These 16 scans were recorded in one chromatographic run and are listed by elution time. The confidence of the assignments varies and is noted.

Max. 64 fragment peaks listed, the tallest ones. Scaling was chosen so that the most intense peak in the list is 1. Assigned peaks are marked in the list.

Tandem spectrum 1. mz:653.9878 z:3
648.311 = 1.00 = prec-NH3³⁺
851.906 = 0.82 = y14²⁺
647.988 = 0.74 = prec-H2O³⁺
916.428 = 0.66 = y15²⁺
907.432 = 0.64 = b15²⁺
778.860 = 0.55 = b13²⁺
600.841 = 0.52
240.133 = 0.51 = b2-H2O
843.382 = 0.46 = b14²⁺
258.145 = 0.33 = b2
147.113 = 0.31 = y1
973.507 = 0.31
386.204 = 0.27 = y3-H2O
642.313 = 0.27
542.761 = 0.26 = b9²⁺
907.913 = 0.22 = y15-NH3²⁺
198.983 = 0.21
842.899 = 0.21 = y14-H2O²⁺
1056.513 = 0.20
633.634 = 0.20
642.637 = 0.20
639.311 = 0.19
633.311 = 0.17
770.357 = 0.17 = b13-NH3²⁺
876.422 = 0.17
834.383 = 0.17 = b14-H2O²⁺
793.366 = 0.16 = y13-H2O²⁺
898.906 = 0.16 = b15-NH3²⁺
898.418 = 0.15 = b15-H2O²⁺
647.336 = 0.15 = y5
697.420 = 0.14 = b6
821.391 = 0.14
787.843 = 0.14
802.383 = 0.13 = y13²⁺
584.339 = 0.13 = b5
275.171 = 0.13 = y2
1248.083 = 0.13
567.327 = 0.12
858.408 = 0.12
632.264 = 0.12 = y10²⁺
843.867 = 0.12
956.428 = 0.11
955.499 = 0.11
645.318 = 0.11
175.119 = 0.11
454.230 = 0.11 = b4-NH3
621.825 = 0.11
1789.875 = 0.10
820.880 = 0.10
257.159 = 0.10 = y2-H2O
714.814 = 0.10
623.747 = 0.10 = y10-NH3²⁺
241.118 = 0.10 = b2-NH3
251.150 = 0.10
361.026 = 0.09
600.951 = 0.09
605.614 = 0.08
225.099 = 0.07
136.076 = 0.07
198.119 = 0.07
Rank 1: KEVNILPHDTQKDEQK, carrying a calcium ion in place of two protons (+37.947 Da) at an undetermined site
Posterior probability: 90%

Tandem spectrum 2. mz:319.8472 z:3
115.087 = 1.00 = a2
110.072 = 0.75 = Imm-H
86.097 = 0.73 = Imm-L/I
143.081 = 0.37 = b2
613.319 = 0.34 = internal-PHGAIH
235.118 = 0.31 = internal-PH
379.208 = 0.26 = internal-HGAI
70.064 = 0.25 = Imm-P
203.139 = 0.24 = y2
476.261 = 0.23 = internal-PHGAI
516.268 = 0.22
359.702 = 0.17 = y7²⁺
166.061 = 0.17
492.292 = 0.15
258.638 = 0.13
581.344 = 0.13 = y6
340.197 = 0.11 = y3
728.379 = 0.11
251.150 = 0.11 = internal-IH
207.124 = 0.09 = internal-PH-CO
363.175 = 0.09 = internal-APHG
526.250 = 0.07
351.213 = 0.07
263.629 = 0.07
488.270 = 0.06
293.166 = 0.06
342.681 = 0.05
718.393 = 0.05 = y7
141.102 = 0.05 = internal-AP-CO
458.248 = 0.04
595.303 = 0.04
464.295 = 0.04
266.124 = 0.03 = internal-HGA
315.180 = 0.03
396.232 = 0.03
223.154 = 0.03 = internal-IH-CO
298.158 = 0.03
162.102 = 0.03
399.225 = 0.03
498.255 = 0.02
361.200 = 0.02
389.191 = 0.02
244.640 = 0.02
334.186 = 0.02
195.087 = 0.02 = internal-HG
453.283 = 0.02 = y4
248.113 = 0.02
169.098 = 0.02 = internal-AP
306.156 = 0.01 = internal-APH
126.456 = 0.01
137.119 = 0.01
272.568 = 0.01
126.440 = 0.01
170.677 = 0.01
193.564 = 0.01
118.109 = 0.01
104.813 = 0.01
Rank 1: AAPHGAIHLA
Posterior probability: 99%

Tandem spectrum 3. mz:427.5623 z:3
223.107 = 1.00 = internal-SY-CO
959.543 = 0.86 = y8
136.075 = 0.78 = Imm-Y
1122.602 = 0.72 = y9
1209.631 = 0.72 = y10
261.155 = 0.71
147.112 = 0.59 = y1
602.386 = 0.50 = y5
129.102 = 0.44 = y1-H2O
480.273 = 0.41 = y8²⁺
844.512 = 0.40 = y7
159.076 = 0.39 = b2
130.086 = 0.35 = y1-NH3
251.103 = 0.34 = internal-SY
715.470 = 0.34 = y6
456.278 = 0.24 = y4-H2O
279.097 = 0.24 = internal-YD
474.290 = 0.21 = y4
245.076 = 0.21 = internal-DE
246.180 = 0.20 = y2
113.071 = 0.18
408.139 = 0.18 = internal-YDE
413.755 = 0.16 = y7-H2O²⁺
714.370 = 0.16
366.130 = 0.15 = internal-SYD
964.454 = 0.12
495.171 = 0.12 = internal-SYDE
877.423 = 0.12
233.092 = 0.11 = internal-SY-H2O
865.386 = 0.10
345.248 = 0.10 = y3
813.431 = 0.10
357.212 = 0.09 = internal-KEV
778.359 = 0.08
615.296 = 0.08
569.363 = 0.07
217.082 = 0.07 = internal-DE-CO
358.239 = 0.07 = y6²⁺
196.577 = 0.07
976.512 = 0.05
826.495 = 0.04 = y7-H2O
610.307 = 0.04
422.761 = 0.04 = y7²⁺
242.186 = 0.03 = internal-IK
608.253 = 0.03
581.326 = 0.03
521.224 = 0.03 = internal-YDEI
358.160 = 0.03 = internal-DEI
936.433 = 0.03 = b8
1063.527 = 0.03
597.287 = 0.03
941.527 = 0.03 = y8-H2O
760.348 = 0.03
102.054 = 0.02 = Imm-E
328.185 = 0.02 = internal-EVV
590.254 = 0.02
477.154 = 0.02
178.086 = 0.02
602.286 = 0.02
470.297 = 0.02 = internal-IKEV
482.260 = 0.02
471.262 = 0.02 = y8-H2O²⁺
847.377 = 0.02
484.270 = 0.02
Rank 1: ASYDEIKEVVK
Posterior probability: 99%

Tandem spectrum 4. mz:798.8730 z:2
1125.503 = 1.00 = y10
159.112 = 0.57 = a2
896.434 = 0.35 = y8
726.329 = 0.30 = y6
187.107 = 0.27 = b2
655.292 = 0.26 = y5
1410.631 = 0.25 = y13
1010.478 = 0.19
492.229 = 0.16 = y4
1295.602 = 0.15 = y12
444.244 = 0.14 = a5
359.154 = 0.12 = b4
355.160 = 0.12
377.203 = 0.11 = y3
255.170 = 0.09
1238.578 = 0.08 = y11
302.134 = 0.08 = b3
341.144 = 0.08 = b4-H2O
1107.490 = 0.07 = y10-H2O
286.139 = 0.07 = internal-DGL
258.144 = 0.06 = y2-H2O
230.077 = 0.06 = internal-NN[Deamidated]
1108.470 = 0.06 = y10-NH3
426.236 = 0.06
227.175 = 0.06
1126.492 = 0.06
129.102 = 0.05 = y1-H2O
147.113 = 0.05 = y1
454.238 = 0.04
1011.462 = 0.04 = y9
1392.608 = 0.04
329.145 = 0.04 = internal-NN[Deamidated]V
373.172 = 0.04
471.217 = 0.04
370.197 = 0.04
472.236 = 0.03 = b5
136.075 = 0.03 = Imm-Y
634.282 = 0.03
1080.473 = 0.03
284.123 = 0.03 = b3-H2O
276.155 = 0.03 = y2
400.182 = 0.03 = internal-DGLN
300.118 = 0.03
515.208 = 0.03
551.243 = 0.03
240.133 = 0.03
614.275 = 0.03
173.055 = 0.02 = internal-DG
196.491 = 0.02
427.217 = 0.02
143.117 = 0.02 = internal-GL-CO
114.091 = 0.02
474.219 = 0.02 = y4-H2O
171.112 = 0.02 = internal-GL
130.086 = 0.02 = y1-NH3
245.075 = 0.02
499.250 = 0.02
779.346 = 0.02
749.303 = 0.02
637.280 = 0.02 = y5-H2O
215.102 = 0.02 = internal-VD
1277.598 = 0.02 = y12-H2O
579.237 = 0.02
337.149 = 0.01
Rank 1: SVDGLNN[Deamidated]VAAYDTEK
Posterior probability: 60%
Alternatives: SVDGLN[Deamidated]NVAAYDTEK, 35%

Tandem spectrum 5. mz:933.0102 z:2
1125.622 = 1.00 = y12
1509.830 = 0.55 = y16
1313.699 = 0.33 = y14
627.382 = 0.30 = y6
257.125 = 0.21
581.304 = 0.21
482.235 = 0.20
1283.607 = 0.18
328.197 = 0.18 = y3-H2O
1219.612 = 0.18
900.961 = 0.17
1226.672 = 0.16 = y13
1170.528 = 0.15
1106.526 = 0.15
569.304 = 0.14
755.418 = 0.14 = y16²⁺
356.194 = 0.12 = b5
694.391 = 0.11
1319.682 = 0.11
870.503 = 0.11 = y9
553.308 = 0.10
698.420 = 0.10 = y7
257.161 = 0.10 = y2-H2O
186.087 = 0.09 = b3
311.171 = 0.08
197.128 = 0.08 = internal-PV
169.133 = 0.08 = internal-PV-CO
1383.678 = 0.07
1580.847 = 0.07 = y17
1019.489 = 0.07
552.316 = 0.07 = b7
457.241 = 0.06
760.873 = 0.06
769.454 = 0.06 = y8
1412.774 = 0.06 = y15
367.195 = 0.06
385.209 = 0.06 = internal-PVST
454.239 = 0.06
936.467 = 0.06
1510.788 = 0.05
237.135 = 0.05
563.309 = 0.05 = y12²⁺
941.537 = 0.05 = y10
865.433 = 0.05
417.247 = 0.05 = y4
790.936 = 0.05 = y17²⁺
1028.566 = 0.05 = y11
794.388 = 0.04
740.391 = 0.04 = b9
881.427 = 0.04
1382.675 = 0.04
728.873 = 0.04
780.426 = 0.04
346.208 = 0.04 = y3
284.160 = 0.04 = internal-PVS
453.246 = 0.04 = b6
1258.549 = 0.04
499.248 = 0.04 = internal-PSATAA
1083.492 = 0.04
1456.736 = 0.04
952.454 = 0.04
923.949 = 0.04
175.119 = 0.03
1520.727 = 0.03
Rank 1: GGAVAPVSTPSATAAPIAAQK
Posterior probability: 99%

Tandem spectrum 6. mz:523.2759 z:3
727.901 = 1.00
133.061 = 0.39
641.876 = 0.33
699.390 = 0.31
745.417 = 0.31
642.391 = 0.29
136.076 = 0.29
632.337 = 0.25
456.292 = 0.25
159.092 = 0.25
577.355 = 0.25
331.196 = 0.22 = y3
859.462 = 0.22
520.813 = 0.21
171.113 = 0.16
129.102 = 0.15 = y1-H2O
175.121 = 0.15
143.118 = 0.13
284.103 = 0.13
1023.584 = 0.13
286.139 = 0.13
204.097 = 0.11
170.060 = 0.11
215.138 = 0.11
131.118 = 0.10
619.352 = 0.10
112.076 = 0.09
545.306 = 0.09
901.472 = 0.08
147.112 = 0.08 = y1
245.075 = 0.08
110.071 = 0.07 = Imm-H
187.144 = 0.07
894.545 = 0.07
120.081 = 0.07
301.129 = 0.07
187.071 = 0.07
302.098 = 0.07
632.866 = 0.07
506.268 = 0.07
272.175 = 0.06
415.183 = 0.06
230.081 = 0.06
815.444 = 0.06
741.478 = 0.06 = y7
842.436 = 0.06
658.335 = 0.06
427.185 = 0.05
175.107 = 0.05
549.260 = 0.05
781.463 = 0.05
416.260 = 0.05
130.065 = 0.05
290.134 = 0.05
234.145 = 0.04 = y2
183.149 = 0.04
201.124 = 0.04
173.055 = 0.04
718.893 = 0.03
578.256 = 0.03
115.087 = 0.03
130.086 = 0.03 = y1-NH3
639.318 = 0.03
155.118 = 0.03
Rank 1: LC[Carbamidomethyl]N[Deamidated]SDVHAILLPSK
Posterior probability: 45%

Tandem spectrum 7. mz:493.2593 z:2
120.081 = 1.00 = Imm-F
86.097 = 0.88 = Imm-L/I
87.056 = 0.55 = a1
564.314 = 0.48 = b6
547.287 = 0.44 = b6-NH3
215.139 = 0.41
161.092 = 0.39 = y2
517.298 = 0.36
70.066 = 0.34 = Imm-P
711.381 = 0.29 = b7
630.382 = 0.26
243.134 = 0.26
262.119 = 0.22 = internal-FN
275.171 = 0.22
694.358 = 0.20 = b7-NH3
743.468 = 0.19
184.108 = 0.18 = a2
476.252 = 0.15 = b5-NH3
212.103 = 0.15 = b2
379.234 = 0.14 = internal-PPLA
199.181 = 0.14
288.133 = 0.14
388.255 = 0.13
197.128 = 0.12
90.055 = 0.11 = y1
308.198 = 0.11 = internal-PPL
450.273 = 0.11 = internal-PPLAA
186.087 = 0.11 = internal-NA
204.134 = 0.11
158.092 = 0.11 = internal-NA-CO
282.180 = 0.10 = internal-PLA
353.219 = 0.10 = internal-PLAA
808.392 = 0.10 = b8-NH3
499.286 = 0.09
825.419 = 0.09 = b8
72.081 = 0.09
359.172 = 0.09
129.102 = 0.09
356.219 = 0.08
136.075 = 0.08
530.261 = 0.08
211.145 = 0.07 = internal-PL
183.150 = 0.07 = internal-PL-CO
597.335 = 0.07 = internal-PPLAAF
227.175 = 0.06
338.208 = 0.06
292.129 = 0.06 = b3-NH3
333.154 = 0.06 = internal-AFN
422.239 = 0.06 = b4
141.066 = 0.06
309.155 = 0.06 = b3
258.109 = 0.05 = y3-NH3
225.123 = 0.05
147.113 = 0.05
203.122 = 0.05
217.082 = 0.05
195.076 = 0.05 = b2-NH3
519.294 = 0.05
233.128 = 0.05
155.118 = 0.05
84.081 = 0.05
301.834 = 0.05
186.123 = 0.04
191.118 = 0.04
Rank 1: NPPLAAFNAA
Posterior probability: 99%

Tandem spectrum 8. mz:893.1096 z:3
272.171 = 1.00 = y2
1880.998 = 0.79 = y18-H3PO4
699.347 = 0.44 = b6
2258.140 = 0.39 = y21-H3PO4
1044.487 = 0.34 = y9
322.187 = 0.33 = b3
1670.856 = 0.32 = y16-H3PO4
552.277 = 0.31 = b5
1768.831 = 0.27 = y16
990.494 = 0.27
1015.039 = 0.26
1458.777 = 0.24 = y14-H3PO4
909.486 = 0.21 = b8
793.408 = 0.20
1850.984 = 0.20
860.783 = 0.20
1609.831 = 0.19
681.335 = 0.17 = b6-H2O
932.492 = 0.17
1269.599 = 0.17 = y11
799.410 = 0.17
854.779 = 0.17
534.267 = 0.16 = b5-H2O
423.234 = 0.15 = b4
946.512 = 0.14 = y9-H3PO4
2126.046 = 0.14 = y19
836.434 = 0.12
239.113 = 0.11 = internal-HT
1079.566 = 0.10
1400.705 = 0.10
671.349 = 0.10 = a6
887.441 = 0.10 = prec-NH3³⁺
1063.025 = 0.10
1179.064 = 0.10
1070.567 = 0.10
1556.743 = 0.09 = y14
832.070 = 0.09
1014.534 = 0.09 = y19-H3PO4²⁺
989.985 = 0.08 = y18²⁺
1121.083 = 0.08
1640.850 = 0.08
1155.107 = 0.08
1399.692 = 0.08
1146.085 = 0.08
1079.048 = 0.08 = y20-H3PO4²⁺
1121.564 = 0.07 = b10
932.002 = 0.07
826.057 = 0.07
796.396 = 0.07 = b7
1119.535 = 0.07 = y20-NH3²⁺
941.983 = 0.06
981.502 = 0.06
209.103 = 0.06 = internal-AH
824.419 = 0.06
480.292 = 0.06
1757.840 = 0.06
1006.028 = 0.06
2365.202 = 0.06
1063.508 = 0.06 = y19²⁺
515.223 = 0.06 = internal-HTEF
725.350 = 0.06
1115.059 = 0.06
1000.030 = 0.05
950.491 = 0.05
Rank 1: IAHTEFPIPDISSPQPPARPSS[Phospho]PR
Posterior probability: 80%

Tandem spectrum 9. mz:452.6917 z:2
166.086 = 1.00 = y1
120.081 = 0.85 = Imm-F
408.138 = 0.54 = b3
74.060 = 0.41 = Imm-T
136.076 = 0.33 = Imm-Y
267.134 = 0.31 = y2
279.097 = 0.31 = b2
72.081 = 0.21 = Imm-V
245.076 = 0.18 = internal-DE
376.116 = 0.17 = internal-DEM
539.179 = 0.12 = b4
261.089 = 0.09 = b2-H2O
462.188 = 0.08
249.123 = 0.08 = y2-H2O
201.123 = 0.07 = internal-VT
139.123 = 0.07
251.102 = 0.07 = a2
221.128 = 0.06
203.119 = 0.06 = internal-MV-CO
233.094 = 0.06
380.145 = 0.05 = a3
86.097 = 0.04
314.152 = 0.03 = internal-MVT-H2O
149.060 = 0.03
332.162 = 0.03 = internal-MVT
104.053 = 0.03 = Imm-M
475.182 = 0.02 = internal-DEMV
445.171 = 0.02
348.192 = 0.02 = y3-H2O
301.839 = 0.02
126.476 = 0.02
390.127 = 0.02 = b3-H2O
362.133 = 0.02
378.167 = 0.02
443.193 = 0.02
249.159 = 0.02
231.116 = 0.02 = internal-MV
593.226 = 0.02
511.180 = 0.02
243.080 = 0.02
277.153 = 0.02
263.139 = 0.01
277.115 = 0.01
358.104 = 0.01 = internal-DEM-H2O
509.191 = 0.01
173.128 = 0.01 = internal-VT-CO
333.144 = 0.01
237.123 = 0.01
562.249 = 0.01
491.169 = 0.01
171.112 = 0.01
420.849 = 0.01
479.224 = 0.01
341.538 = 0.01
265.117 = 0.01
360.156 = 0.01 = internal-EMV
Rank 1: YDEMVTF
Posterior probability: 90%

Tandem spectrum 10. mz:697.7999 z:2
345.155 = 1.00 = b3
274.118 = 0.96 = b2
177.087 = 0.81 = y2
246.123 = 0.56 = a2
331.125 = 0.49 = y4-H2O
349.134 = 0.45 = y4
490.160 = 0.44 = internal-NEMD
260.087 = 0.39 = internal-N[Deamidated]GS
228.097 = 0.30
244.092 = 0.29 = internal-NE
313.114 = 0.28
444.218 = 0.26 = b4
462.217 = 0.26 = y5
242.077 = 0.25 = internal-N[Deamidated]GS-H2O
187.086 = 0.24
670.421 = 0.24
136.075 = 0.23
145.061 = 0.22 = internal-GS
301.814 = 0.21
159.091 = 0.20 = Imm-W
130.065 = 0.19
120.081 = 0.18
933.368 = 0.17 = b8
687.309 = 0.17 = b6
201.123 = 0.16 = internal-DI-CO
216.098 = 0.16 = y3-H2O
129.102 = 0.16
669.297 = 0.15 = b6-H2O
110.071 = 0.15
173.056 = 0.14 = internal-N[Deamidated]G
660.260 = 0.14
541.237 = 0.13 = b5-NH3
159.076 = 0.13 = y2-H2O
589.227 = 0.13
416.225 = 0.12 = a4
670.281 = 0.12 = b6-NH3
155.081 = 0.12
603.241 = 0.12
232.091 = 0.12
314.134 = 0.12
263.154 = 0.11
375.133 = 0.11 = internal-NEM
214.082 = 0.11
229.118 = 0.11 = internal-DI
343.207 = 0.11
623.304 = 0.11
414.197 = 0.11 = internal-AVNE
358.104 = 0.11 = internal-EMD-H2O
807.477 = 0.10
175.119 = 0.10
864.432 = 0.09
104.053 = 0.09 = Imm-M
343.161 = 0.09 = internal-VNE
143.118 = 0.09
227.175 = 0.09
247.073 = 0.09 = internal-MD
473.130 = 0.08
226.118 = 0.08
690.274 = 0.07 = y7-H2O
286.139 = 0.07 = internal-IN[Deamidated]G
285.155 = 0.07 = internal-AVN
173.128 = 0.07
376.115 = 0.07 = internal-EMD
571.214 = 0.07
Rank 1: SWAVNEMDIN[Deamidated]GSA
Posterior probability: 99%

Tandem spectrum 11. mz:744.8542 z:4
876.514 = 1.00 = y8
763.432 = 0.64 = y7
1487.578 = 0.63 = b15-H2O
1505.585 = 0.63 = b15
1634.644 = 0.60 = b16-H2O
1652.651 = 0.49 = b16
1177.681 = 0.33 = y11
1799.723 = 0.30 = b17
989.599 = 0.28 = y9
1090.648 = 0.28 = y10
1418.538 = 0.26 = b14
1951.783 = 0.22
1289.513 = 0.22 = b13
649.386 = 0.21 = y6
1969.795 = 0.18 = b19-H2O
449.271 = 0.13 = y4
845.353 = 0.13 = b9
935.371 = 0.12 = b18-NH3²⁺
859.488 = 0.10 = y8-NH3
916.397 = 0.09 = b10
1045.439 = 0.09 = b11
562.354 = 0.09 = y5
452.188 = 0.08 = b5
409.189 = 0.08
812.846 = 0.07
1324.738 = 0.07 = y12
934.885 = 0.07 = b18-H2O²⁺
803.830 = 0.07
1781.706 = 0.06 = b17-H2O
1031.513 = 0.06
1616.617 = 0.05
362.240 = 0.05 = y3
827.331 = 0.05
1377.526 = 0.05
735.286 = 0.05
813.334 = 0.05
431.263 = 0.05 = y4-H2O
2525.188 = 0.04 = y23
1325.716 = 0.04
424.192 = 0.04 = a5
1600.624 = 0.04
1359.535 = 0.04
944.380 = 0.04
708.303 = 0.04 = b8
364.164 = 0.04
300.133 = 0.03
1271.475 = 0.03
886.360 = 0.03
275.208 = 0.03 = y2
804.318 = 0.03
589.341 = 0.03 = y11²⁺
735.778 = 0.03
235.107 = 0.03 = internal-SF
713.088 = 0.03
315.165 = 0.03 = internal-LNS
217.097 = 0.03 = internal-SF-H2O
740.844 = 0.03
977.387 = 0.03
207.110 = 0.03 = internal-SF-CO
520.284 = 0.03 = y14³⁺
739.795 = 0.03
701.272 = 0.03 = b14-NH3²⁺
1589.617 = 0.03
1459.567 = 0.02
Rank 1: GAAN[Deamidated]HAANHAEEDESFFSTILNSLSSKK
Posterior probability: 90%

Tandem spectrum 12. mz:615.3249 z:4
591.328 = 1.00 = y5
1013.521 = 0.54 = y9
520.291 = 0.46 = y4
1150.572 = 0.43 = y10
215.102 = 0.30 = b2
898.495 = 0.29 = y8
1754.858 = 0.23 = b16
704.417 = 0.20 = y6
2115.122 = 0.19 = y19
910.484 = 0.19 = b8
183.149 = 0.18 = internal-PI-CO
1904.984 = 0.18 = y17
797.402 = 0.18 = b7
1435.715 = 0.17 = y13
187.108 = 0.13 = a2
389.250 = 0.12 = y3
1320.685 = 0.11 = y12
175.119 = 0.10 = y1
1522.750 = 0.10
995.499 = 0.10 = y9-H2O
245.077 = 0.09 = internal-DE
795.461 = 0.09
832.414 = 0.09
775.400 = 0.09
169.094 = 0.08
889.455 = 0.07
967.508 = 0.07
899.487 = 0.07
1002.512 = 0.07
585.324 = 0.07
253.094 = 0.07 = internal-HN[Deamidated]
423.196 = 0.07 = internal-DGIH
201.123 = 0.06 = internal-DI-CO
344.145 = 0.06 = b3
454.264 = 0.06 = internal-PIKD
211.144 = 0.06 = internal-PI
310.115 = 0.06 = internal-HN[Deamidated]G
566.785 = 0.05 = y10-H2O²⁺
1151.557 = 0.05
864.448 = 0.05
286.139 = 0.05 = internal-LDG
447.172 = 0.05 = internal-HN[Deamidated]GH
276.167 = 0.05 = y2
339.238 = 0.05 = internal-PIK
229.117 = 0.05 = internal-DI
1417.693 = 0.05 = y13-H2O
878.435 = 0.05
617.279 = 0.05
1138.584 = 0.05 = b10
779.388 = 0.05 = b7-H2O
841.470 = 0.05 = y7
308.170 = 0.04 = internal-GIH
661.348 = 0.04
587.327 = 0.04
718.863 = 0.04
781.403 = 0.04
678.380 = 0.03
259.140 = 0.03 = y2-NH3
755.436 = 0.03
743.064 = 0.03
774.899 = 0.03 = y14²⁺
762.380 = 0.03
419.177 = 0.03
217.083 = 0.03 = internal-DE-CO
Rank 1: VDEPIKDILDGIHN[Deamidated]GHIAMLTR
Posterior probability: 99%

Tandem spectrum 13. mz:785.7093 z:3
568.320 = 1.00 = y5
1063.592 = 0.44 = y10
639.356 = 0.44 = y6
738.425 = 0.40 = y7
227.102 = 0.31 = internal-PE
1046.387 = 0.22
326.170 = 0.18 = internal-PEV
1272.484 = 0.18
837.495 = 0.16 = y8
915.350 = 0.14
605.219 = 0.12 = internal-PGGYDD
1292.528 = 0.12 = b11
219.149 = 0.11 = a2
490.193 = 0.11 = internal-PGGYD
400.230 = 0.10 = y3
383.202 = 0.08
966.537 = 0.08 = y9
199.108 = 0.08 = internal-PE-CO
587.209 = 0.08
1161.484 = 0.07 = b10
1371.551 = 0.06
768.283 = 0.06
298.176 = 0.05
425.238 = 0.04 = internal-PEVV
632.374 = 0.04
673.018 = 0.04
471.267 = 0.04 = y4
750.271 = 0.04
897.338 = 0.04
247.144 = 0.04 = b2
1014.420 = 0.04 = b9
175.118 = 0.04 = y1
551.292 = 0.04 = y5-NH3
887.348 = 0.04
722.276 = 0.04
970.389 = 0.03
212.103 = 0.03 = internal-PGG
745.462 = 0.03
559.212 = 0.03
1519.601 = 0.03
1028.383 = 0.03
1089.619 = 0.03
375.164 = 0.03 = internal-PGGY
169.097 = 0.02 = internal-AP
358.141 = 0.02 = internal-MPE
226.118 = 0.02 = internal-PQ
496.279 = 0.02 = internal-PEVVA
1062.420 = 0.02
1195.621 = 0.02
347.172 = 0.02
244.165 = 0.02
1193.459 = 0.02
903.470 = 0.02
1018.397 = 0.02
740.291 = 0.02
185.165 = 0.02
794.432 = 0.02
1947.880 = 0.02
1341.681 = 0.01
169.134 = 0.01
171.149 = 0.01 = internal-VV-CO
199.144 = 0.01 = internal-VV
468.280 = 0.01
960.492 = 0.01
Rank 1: FVPGGYDDYFMPEVVAPAPQR
Posterior probability: 99%

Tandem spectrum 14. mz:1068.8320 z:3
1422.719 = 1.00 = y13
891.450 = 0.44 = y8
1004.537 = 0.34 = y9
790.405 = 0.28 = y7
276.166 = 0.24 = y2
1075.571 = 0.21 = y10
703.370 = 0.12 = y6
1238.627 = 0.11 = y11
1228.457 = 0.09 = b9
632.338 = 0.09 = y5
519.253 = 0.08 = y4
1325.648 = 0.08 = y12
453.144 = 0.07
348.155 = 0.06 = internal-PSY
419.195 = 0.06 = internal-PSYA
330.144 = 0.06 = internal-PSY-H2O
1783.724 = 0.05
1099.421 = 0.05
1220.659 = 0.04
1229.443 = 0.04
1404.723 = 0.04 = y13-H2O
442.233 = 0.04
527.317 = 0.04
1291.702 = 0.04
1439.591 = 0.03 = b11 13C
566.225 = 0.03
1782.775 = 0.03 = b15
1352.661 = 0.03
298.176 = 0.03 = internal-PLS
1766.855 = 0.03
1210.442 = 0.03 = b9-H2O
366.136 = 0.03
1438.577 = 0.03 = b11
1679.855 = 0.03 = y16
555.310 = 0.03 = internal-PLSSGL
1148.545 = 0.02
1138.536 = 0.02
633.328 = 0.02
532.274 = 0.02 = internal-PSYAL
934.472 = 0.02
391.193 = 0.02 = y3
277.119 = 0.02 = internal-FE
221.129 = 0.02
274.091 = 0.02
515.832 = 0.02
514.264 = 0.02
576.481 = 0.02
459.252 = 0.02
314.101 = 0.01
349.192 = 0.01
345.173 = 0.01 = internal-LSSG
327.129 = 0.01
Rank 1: GC[Glutathione]IGTFESQPLSSGLPSYALTSALQDTR
Posterior probability: 80%

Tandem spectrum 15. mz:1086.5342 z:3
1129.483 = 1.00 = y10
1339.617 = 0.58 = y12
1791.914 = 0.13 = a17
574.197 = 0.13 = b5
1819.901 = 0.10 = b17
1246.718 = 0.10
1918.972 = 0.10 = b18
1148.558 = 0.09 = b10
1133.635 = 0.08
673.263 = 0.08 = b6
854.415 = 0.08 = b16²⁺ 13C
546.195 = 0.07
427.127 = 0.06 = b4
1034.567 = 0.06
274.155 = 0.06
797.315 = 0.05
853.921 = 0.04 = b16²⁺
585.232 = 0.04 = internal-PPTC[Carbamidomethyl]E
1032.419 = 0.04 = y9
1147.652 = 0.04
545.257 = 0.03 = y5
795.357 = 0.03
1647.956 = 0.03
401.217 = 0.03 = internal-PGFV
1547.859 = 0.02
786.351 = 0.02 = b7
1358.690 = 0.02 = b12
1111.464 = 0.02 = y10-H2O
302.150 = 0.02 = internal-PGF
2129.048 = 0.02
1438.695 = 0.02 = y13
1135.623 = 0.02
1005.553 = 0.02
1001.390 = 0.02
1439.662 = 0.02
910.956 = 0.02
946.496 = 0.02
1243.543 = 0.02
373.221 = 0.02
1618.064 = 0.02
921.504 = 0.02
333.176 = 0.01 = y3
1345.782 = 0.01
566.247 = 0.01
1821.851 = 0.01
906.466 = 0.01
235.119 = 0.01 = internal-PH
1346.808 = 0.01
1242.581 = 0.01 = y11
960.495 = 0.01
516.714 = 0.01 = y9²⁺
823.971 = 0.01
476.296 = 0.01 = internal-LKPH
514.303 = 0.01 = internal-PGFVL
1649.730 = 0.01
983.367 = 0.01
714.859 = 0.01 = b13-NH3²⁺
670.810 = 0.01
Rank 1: C[Pyro-carbamidomethyl]EPGFVLKPHPLSFGGLVPLPPTC[Carbamidomethyl]EPDGEK
Posterior probability: 35%

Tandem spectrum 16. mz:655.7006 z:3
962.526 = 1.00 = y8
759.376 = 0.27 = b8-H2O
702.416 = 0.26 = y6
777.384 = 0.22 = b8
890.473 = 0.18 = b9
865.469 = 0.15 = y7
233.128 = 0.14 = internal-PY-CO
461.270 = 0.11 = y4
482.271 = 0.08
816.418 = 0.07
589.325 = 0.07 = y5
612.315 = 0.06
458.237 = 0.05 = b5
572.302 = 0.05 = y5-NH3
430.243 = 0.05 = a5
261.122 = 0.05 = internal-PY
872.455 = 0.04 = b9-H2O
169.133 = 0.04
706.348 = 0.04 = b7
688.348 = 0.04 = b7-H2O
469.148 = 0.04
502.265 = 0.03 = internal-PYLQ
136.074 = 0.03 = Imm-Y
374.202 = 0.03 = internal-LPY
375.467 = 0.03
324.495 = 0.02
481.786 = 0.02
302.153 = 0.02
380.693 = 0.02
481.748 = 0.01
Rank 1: FGGPVFTAILPYLQSNLK
Posterior probability: 99%

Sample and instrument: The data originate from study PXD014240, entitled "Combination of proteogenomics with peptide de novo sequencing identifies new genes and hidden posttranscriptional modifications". Sampled organism(s): Sordaria macrospora. Sample conditions: strain: R19027 (wild type); genotype: wild type; genome: PRJNA391581; material: mycelium; time: 7 days; medium: BMM liquid medium; method: trypsin digestion, pH 8. The proteins had been digested by trypsin.